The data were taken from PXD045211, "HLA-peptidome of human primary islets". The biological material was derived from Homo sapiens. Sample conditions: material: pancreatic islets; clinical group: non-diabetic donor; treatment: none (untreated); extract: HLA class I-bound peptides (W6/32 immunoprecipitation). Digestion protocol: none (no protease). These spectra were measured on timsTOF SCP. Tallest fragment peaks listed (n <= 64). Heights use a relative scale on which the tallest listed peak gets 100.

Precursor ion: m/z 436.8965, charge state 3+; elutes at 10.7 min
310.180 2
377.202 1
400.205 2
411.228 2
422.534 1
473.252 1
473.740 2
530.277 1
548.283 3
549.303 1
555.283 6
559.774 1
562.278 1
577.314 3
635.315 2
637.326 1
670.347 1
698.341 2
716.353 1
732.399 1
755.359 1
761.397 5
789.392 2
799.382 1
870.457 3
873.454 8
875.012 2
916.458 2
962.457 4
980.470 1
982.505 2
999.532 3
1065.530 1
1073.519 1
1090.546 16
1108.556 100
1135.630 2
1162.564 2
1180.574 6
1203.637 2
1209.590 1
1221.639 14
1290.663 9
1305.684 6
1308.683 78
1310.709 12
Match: SIYRGPSHTYK (0.99)
Formula: C59H89N17O17; Monoisotopic mass: 1307.6622 Da; Precursor mass error: +4.1 ppm; Explained intensity: 73%; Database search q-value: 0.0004; Organism: Homo sapiens; Measured neutral mass: 1307.668 Da
Matched peaks: 1108.556 y(9); 1308.683 precursor; 1090.546 y(9)-18; 1221.639 y(10); 761.397 b(7); 577.314 b(5); 548.283 y(4); 1203.637 y(10)-18; 789.392 y(7); 310.180 y(2); 635.315 y(5); 411.228 y(3); 1162.564 b(10); 530.277 y(4)-18; 473.252 y(8)^2